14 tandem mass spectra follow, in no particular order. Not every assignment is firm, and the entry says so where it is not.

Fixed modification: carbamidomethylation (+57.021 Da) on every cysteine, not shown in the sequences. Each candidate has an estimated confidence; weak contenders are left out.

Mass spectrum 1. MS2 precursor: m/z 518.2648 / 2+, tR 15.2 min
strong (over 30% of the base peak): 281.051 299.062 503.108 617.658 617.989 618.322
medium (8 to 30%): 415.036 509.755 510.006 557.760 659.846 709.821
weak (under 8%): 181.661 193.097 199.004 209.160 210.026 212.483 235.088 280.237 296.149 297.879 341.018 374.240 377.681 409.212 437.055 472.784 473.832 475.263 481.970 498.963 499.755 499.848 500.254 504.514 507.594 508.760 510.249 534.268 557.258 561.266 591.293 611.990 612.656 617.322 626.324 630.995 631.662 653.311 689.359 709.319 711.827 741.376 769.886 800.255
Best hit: FAQDVTQAR
Assignment confidence: very low, 25%
Fragment matches:
  409.212 y(7)++
  475.263 y(4)
  509.755 precursor-NH3++
  561.266 b(5)
  689.359 y(6)

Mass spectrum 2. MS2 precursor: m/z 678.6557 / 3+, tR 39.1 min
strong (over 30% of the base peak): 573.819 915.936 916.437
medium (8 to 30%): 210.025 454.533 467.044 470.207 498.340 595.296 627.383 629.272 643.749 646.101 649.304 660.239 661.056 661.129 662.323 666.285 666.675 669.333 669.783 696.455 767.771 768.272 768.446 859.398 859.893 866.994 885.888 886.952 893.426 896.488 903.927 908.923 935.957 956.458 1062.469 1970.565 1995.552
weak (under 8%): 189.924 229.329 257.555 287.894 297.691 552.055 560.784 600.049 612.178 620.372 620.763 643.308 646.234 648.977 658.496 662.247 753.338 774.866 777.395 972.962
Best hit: none found

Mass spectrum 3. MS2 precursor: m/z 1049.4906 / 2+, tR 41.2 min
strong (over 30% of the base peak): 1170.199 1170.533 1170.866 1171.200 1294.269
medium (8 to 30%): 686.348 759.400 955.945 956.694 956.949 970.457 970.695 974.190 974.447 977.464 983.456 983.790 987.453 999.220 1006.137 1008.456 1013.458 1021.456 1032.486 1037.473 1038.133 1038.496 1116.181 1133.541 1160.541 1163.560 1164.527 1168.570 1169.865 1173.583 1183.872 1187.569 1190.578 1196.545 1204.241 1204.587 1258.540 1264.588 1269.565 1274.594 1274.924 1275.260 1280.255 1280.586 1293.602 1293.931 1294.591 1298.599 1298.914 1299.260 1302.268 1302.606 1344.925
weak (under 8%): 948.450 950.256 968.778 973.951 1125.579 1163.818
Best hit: none found

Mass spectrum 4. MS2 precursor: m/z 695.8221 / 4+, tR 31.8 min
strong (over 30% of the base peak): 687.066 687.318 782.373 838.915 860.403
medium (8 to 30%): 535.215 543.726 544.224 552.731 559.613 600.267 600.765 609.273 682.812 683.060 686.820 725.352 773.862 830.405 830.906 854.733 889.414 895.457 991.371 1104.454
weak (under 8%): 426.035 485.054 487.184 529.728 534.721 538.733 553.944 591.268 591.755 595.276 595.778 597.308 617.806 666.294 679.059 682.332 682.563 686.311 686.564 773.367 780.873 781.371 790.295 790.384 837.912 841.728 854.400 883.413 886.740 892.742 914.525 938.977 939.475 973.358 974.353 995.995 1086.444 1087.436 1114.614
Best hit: unassigned

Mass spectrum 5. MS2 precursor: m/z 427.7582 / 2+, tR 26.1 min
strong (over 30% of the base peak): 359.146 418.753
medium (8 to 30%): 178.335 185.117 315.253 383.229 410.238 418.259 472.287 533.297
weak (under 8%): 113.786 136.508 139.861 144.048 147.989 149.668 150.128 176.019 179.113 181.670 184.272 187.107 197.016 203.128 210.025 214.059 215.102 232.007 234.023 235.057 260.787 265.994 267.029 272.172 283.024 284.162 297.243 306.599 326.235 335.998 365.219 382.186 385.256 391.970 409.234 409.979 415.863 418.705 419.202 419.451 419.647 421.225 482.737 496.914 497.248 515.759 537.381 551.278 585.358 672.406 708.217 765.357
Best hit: no reliable match

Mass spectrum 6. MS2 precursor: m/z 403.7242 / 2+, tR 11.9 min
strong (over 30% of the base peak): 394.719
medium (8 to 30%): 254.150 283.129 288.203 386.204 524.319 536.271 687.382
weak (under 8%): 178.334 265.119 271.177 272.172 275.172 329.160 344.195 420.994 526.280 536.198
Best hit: unknown

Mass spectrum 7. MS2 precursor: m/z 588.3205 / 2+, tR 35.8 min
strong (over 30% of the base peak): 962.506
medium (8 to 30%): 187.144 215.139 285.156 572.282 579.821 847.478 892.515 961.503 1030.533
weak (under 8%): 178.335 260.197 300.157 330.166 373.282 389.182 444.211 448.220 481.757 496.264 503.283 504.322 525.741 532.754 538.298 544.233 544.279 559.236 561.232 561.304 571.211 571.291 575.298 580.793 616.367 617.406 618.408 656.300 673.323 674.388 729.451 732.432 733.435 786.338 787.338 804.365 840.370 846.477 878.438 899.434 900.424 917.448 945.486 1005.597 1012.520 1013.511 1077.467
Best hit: LTDDIINMIK
Assignment confidence: very low, 25%
Fragment matches:
  187.144 a(2)
  215.139 b(2)
  260.197 y(2)
  330.166 b(3)
  846.477 y(7)
  961.503 y(8)

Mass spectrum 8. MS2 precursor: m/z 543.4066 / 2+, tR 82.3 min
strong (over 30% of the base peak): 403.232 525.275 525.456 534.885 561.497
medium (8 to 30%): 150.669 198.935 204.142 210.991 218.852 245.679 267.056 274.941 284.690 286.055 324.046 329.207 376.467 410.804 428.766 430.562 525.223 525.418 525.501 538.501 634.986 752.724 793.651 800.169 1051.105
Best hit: not identified

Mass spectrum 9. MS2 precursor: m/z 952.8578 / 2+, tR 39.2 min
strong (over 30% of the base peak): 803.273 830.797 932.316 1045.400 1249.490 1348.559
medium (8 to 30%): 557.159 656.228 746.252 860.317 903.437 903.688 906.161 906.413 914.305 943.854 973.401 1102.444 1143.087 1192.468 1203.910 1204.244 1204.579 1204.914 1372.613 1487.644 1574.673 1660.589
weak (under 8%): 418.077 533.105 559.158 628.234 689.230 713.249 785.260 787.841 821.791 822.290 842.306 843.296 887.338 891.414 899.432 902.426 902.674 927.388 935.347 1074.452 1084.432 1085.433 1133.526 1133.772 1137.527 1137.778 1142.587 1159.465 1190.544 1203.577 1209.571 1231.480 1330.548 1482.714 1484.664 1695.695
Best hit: no reliable match

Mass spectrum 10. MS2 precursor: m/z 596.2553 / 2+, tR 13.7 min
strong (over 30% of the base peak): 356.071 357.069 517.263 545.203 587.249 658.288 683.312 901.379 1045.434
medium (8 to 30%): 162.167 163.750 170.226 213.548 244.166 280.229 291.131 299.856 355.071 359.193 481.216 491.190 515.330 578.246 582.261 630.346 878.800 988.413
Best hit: unknown

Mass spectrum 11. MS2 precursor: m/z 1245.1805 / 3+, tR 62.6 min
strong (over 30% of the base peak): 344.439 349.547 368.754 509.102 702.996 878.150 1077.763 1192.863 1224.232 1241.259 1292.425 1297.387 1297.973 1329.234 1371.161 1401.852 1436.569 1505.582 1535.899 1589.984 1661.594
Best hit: none found

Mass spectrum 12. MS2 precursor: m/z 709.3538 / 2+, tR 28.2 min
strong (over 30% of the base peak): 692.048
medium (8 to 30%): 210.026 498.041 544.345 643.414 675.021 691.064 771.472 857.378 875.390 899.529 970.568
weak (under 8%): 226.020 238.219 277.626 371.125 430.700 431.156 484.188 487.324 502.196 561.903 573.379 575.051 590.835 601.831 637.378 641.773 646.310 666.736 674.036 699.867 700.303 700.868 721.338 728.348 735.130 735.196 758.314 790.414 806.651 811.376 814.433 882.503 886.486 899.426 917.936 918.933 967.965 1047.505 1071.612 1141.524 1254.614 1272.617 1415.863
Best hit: none found

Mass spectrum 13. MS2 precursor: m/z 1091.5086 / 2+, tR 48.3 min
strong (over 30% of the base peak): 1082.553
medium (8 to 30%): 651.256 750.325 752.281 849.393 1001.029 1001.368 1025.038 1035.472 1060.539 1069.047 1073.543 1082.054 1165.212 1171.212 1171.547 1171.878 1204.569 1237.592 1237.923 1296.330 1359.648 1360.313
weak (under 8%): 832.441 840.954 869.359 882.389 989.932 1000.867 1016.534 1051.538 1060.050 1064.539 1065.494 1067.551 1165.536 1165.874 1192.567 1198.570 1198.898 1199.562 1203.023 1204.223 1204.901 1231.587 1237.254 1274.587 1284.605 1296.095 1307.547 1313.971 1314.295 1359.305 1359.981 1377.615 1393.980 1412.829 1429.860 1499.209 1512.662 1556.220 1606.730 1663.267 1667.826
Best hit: unassigned

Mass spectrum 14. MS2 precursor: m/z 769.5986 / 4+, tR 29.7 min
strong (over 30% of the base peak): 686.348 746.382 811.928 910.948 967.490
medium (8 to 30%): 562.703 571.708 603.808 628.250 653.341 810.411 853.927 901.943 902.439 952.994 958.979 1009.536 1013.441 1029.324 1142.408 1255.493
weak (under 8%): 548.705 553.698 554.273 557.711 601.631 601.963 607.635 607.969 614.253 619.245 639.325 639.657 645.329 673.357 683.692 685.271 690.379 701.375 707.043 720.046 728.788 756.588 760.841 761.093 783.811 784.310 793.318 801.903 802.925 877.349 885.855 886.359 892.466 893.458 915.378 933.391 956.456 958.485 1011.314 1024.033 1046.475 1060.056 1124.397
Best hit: unassigned

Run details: Species sampled: Staphylococcus aureus. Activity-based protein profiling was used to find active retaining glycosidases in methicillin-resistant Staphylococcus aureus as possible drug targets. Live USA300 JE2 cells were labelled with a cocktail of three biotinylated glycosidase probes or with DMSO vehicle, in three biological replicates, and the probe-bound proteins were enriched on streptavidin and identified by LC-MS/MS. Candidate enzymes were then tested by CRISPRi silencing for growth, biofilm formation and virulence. Experimental condition: strain: USA300 JE2; material: cells; medium: tryptic soy agar with 100 mM MgCl2; time: 24 h growth; extract: streptavidin enrichment of probe-labelled proteins. The digestion used trypsin. Peptides were fragmented with CID and the spectra were recorded on LTQ Orbitrap.